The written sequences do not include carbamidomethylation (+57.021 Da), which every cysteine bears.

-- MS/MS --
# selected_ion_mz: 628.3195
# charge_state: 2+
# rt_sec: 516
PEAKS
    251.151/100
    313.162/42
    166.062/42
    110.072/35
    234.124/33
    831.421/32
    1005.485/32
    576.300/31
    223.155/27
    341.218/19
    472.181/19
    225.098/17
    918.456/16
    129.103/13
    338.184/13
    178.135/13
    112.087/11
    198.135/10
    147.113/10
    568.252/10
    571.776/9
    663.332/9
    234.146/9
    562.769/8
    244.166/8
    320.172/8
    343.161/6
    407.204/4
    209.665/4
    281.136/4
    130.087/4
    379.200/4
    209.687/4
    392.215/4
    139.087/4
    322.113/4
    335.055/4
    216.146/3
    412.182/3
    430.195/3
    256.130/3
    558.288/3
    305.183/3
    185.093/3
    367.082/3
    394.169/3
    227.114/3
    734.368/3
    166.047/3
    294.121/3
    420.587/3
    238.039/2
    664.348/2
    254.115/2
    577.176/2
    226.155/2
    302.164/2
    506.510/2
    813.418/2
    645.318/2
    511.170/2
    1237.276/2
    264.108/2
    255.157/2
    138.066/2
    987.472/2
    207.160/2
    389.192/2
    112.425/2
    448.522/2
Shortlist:
1. LHSSPASPSSASK, probability 0.99
PTMs: none
Monoisotopic mass: 1254.6204 Da
Precursor mass error: +3.2 ppm
Matched intensity: 59%
Bond coverage: 11 of 12
Protein: Zinc finger piccolo-type domain-containing protein (BSN, A0ABI7ZKT6)
Location: 1351-1363
Species: Felis catus
Observed mass: 1254.624 Da
Order not fixed by the main ion series: P8-S9
Peak assignments: 110.072 (H immonium), 129.103 (y(1)-H2O), 130.087 (y(1)-NH3), 147.113 (y(1)), 185.093 (int SP), 223.155 (a(2)), 225.098 (int HS), 234.146 (y(2)), 251.151 (b(2)), 256.130 (int SPA), 305.183 (y(3)), 320.172 (b(3)-H2O), 338.184 (b(3)), 343.161 (int SSPA), 392.215 (y(4)), 407.204 (b(4)-H2O), 430.195 (int PSSAS), 558.288 (y(6)-H2O), 562.769 (y(12)-H2O²⁺), 571.776 (y(12)²⁺), 576.300 (y(6)), 645.318 (y(7)-H2O), 663.332 (y(7)), 734.368 (y(8)), 813.418 (y(9)-H2O), 831.421 (y(9)), 918.456 (y(10)), 987.472 (y(11)-H2O), 1005.485 (y(11))

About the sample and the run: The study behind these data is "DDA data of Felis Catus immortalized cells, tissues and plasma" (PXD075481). Sample origin: Felis catus. Sample details: material: brain tissue; health: healthy. Peptides were generated by digestion with trypsin. How were the spectra acquired? On Q Exactive HF, using HCD.